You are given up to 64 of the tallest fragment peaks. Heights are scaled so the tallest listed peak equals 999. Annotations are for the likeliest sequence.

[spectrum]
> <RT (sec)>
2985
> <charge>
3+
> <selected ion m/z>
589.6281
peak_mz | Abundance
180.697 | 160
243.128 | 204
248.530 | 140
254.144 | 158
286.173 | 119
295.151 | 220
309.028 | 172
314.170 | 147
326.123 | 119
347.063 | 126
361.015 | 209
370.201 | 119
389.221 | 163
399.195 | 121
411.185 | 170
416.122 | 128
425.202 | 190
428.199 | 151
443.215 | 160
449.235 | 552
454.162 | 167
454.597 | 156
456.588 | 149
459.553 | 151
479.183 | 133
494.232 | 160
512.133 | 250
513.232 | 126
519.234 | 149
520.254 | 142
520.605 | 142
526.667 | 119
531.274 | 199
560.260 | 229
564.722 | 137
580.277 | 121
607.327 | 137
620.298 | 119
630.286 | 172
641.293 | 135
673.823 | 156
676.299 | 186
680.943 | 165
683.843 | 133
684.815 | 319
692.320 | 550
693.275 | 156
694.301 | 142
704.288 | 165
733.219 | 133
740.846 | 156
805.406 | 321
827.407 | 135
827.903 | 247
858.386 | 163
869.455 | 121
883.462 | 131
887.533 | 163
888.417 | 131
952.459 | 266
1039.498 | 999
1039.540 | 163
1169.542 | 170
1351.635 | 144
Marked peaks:
286.173	b3
295.151	y2-NH3
314.170	internal-LEA
443.215	internal-LEAE
449.235	y3
494.232	internal-INEH
520.254	y8^2+
560.260	y4-H2O
620.298	y10^2+
676.299	y11-NH3^2+
684.815	y11^2+
692.320	y5
805.406	y6
827.407	y14^2+
827.903	y14^2+ 13C
952.459	y7
1039.498	y8
Putative peptide: IATLEAESFINEHHR (99%)
Calculated monoisotopic mass: 1765.8747 Da | Matched intensity: 40% | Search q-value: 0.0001 | From protein: Antihemorrhagic factor cHLP-B (ahsg1, A0A6P6J1V4)

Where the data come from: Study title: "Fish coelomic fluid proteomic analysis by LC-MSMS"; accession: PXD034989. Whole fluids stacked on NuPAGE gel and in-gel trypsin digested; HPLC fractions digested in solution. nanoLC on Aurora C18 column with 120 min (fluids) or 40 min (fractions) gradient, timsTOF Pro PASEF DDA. Digest: trypsin. The spectra were recorded on timsTOF Pro.